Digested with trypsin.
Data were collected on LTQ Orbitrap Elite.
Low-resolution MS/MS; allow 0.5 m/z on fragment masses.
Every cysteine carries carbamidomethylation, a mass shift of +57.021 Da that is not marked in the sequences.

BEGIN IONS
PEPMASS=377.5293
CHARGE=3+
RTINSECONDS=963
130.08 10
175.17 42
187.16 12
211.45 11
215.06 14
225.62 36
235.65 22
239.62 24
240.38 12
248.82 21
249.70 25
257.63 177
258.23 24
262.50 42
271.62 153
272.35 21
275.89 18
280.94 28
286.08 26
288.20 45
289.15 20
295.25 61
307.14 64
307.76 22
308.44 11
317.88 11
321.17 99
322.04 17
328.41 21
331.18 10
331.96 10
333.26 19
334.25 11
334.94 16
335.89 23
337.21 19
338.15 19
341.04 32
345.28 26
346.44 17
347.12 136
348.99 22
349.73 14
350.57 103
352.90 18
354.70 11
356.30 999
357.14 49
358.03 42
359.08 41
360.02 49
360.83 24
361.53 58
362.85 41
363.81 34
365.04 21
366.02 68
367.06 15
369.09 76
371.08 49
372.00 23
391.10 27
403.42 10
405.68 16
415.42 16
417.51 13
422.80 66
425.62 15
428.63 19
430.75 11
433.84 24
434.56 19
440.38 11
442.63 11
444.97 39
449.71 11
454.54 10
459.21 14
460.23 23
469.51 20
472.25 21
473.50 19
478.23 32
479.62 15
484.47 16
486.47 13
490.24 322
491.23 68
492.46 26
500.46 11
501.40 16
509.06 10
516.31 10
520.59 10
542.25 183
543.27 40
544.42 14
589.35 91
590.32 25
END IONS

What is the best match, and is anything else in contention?
M(ox)RTHVDSLR
Confidence: probable, 95%
Also possible: none found

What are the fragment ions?
  490.24 y4
  542.25 b4
  271.62 b4++
  321.17 b5++
  589.35 y5
  491.23 y4 iso1
  288.20 y2
  175.17 y1
  543.27 b4 iso1
  590.32 y5 iso1